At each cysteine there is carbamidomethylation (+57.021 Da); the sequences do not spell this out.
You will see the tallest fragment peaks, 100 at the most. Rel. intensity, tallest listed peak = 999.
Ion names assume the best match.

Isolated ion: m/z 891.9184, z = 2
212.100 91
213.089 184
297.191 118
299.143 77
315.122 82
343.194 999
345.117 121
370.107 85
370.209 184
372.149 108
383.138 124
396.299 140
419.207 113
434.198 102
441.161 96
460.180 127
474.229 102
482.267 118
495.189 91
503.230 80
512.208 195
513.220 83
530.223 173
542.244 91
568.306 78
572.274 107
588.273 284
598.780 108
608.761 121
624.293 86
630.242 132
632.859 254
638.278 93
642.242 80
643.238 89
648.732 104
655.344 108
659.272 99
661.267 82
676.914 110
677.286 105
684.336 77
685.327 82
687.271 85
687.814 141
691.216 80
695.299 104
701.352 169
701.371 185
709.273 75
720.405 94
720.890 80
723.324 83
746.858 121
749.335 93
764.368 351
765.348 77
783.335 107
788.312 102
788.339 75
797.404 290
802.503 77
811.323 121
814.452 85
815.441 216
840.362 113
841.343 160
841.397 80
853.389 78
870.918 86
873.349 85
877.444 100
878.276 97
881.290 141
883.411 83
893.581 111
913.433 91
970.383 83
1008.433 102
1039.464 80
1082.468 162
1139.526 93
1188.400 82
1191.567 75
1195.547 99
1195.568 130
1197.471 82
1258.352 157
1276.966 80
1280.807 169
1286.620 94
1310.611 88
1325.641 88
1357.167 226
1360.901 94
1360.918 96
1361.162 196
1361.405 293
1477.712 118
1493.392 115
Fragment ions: [(343.194, "y3 +PNL"), (474.229, "y4 +M"), (588.273, "y5 +N"), (701.371, "y6 +L"), (814.452, "y7 +I"), (372.149, "b3 +DQQ"), (530.223, "b5 +SA"), (677.286, "b6 +F"), (840.362, "b7 +Y"), (1082.468, "b9 +EI"), (1195.568, "b10 +L"), (684.336, "y6-NH3"), (512.208, "b5-H2O"), (659.272, "b6-H2O"), (883.411, "parent-NH3^2+"), (434.198, "int. QSAF")]
Top hit: DQQSAFYEILNMPNL - 99%
Mods: none
Elemental formula: C79H119N19O26S
Calculated mass: 1781.8294 Da
Error: -4.0 ppm
Share of listed intensity explained: 24%
Cleavages seen: 9 of 14
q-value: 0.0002
Cleavage: one end was not made by the enzyme

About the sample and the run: The sample comes from Homo sapiens. Recorded for this sample: strain: NCI-H295R; treatment: control IgG pull-down; extract: immunoprecipitation. Protease for the digest: trypsin. Acquisition was done on Bruker Daltonics timsTOF series.